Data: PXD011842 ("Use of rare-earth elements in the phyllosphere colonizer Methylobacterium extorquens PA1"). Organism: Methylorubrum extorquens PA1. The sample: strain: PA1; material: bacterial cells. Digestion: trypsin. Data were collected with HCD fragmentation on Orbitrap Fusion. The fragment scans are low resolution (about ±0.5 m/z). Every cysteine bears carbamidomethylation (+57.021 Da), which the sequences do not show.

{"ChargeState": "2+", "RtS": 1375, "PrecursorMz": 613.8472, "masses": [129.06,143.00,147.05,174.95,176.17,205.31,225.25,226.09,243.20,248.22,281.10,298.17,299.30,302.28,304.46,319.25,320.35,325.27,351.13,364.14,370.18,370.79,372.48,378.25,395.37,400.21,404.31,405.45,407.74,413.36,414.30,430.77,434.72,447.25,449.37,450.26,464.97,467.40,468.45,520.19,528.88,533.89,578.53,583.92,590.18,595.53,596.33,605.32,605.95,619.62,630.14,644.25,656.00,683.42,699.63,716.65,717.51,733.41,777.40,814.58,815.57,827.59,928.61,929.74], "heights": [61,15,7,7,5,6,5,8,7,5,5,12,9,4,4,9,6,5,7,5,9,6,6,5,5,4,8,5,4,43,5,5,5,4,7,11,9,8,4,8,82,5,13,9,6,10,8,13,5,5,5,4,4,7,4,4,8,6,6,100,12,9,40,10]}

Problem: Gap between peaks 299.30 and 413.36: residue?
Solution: It works out to 114.06, which fits asparagine (N) (residue mass 114.04).

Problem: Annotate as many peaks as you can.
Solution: y4 404.31, y7 +AEI 717.51, y8 +P 814.58, y9 +N 928.61, y9 2+ 464.97, y10 2+ +K 528.88, y11 2+ +V 578.53, b3 +AVK 299.30, b4 +N 413.36, b4-H2O 395.37, b4 iso1 414.30, y8 iso1 815.57, y9 iso1 929.74

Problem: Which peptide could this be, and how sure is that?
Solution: AVKNPAEIAGTR
Confidence: very strong

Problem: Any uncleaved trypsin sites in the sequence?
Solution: 1 skipped, after K3.

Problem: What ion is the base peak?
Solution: Ion: y8. m/z: 814.58. Corresponds to the last 8 residues (PAEIAGTR), charge 1+.